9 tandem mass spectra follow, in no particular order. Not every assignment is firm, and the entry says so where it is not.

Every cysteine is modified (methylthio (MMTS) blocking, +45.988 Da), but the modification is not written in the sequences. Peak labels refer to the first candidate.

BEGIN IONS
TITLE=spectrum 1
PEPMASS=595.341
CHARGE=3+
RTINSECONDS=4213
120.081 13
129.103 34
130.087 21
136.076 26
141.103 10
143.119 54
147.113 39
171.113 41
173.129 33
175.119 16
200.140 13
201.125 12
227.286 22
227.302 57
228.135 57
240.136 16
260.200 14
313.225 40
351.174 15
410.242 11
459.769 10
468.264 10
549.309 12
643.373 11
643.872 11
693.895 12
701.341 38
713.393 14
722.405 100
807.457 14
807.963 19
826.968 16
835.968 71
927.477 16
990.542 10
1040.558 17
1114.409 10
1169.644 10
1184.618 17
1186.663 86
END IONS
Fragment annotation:
y1 +K	147.113
y2 +I	260.200
y5 +TGM	549.309
y9	990.542
y11 +PV	1186.663
y12^2+ +V	643.373
y13^2+ +T	693.895
y14^2+ +G	722.405
y16^2+ +GI	807.457
y17^2+ +G	835.968
b2 +IG	171.113
b3 +G	228.135
y1-H2O	129.103
y1-NH3	130.087
y11-NH3	1169.644
y14-H2O^2+	713.393
y17-H2O^2+	826.968
a2	143.119
a3	200.140
internal-TV-CO	173.129
internal-TV	201.125
y12^2+ M+1	643.872
y16^2+ M+1	807.963
Putative peptide: IGGIGTVPVGRVETGMIK
Posterior probability: 99%

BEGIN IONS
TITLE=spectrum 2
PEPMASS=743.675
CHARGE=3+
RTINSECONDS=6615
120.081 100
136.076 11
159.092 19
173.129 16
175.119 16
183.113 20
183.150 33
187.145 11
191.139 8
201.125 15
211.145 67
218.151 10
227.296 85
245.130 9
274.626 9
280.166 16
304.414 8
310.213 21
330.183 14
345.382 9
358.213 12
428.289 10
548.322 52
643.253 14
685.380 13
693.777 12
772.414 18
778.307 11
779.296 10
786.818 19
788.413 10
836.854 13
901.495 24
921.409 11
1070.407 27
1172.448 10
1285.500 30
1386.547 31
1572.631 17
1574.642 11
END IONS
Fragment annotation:
y1 +R	175.119
y4 +PLY	548.322
y5 +H	685.380
y6 +S	772.414
y7 +C	921.409
y8 +C	1070.407
y10 +NT	1285.500
y10^2+	643.253
y11 +T	1386.547
y11^2+	693.777
y12 +W	1572.631
y12^2+	786.818
b2 +VT	201.125
y12-NH3^2+	778.307
b2-H2O	183.113
b3-H2O	330.183
a2	173.129
internal-PL-CO	183.150
internal-PL	211.145
internal-FP	245.130
internal-PLV	310.213
internal-FPL	358.213
imm(F)	120.081
imm(Y)	136.076
imm(W)	159.092
Putative peptide: VTFPLVWTNTCCSHPLYR
Posterior probability: 99%

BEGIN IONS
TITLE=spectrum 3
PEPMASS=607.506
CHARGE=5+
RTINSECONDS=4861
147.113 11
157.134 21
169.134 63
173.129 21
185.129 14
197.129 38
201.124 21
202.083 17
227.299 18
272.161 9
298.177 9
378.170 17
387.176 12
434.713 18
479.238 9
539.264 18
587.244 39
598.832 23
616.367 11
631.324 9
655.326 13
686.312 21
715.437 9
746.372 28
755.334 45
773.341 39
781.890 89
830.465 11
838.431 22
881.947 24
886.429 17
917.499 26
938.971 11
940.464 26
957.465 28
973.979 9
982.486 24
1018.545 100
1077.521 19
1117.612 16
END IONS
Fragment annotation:
y5	655.326
y8 +GDI	940.464
y9 +H	1077.521
y9^2+	539.264
y11^2+ +AL	631.324
y13^2+ +TE	746.372
y14^2+ +A	781.890
y15^2+ +I	838.431
y16^2+ +S	881.947
y17^2+ +N	938.971
y18^2+ +S	982.486
b5	587.244
b6 +V	686.312
b7 +S	773.341
b7^2+	387.176
b8 +L	886.429
b9 +A	957.465
b9^2+	479.238
y18-NH3^2+	973.979
b7-H2O	755.334
b7-H2O^2+	378.170
b8-H2O^2+	434.713
internal-LA-CO	157.134
internal-SL-CO	173.129
internal-LA	185.129
internal-SL	201.124
internal-SN	202.083
internal-SLA	272.161
Putative peptide: RDADEVSLALSNSIATEALHGDISQHQR
Posterior probability: 99%

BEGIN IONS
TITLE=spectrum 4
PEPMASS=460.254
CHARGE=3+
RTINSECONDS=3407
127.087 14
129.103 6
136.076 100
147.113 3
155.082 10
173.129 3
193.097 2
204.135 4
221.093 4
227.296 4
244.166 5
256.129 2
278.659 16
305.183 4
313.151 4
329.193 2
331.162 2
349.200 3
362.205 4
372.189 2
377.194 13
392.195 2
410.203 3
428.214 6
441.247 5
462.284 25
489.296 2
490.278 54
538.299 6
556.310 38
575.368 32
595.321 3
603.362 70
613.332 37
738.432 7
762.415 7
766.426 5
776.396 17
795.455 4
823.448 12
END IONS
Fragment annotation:
y1 +K	147.113
y2 +G	204.135
y3 +T	305.183
y4 +G	362.205
y6 +PP	556.310
y6^2+	278.659
y7 +G	613.332
y8 +Y	776.396
b3 +RGY	377.194
b4 +L	490.278
b5 +L	603.362
b6 +Y	766.426
b7 +G	823.448
y1-H2O	129.103
y5-H2O	441.247
y6-H2O	538.299
y7-H2O	595.321
a3	349.200
a4	462.284
a5	575.368
a6	738.432
a7	795.455
internal-GP-CO	127.087
internal-GP	155.082
internal-GY-CO	193.097
internal-GY	221.093
internal-PGT	256.129
internal-PGTG	313.151
internal-PPGTG	410.203
imm(Y)	136.076
Putative peptide: RGYLLYGPPGTGK
Posterior probability: 99%

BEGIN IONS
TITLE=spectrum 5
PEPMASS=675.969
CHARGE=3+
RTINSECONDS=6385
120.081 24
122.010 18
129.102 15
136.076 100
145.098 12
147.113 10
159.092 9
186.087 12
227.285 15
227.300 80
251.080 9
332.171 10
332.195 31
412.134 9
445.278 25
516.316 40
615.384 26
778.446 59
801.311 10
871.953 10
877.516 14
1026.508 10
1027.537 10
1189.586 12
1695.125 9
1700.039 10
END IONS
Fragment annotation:
y1 +K	147.113
y3 +GQ	332.195
y4 +I	445.278
y5 +A	516.316
y6 +V	615.384
y7 +Y	778.446
y8 +V	877.516
y9 +C	1026.508
y10 +Y	1189.586
y1-H2O	129.102
a2	145.098
internal-GQ	186.087
internal-YCV	412.134
imm(Y)	136.076
Putative peptide: ATSESETMYCVYVAIGQK
Posterior probability: 99%

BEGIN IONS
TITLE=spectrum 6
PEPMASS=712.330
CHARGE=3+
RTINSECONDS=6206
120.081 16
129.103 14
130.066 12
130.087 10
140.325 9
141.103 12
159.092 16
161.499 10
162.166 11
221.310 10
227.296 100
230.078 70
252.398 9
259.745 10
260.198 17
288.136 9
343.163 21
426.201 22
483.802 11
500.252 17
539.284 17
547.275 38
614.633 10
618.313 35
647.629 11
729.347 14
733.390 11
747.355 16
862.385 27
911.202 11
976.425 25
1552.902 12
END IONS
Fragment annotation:
y2 +IK	260.198
y5 +GDD	547.275
y6 +A	618.313
y7 +E	747.355
y8 +D	862.385
y9 +N	976.425
b2 +DN	230.078
b3 +L	343.163
y1-H2O	129.103
y1-NH3	130.087
y7-H2O	729.347
b4-H2O	426.201
b5-H2O	539.284
internal-WT	288.136
imm(W)	159.092
Putative peptide: DNLTLWTSDLNDEAGDDIK
Posterior probability: 90%

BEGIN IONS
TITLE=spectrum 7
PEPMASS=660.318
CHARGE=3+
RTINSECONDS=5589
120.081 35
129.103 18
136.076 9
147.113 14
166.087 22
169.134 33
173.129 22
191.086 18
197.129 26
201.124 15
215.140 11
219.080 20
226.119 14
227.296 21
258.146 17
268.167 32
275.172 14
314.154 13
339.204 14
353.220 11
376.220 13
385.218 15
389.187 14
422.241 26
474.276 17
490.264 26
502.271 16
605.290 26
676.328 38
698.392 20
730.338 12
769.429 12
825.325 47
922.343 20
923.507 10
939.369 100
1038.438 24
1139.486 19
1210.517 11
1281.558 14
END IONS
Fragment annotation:
y1 +K	147.113
y3 +GA	275.172
y4 +T	376.220
y5 +N	490.264
y6 +D	605.290
y7 +A	676.328
y8 +C	825.325
y9 +N	939.369
y10 +V	1038.438
y11 +T	1139.486
y12 +A	1210.517
y13 +A	1281.558
b2 +MS	219.080
b4 +LG	389.187
b5 +L	502.271
b7 +PV	698.392
b8 +A	769.429
y1-H2O	129.103
y2-NH3	201.124
y3-NH3	258.146
y9-NH3	922.343
y15-H2O^2+	730.338
b3-H2O	314.154
b10-H2O	923.507
a2	191.086
a5	474.276
internal-PV-CO	169.134
internal-PV	197.129
internal-GLP	268.167
internal-PVAA	339.204
Putative peptide: MSLGLPVAATVNCADNTGAK
Posterior probability: 99%

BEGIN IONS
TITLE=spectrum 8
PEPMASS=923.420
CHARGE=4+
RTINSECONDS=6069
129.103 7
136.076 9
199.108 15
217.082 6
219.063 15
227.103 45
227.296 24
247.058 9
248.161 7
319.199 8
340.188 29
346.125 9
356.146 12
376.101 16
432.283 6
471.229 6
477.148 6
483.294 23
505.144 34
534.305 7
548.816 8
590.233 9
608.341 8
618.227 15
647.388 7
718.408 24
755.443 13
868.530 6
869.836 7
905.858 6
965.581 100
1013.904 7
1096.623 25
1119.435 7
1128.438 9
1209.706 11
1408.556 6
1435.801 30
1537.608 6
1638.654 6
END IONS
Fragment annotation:
y2 +TK	248.161
y3 +A	319.199
y4 +L	432.283
y7 +SHV	755.443
y8 +L	868.530
y9 +P	965.581
y9^2+	483.294
y10 +M	1096.623
y10^2+	548.816
y11 +L	1209.706
y13 +PE	1435.801
y13^2+	718.408
b2 +CP	247.058
b3 +E	376.101
b4 +E	505.144
b5 +I	618.227
b16^2+	869.836
b21^2+	1128.438
y1-H2O	129.103
b21-H2O^2+	1119.435
a2	219.063
a4	477.148
a5	590.233
internal-TP	199.108
internal-TD	217.082
internal-PE	227.103
internal-PEL	340.188
internal-TDE	346.125
internal-PEE	356.146
internal-PELM	471.229
internal-PLSHV	534.305
internal-PLSHVL	647.388
imm(Y)	136.076
Putative peptide: CPEEIGAGDQGHMFGYATDETPELMPLSHVLATK
Posterior probability: 90%

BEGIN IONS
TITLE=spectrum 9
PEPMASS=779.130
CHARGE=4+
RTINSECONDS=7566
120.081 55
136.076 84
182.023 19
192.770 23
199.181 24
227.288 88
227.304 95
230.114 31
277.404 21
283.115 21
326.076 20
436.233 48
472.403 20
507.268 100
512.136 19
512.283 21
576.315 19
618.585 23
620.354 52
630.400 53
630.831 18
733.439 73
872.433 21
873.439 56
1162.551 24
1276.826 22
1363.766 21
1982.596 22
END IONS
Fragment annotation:
y4	436.233
y5 +A	507.268
y6 +I	620.354
y7 +L	733.439
b6	630.400
b11	1162.551
imm(F)	120.081
imm(Y)	136.076
Putative peptide: KIAAFVPNDGCLNYIEENDEVLIAGFGR
Posterior probability: 60%
Also possible: other 40%

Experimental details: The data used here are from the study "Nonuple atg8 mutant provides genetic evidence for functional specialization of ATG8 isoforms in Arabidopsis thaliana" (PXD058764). The biological source of the sample is Arabidopsis thaliana. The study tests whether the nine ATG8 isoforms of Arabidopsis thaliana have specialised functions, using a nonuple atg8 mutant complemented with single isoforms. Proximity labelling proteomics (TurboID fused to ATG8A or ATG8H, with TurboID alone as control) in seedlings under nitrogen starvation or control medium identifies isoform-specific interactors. Digestion enzyme: trypsin. Spectra from Orbitrap Exploris 480, fragmentation method HCD.